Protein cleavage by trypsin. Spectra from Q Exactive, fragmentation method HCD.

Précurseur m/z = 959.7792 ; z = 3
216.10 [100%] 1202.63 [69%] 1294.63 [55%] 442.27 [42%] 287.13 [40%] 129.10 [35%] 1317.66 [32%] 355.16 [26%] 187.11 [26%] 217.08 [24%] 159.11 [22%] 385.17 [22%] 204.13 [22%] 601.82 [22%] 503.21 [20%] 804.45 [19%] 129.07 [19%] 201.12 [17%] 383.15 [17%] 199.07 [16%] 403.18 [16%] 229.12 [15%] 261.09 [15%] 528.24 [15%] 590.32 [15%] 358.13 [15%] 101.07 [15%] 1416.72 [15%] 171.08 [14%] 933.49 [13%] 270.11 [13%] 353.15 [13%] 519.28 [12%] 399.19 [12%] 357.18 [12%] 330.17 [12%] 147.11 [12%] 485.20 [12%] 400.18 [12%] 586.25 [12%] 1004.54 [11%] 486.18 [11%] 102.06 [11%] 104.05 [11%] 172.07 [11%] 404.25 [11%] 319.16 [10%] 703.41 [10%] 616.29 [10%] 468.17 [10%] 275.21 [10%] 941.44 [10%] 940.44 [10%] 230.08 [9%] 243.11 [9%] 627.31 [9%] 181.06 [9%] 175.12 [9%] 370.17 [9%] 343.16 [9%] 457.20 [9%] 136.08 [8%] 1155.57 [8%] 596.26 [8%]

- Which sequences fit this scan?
  TNATDIGANDVEMEVDPTAETLADEKK 99%

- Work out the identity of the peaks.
  147.11,y1
275.21,y2
404.25,y3
519.28,y4
590.32,y5
804.45,y7
933.49,y8
1202.63,y11
601.82,y11^2
1317.66,y12
1416.72,y13
216.10,b2
287.13,b3
503.21,b5
616.29,b6
129.10,y1-18
199.07,b2-17
270.11,b3-17
370.17,b4-18
485.20,b5-18
486.18,b5-17
101.07,int. GA-28
129.07,int. GA
201.12,int. DI-28
217.08,int. TD
229.12,int. DI
230.08,int. ND
243.11,int. GAN
261.09,int. EM
330.17,int. TDI
357.18,int. DIGA
358.13,int. GAND
385.17,int. DPTA
399.19,int. PTAE
400.18,int. ANDV
403.18,int. TAET
102.06,imm E
104.05,imm M

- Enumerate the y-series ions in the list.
  y1, y2, y3, y4, y5, y7, y8, y11, y12 and y13.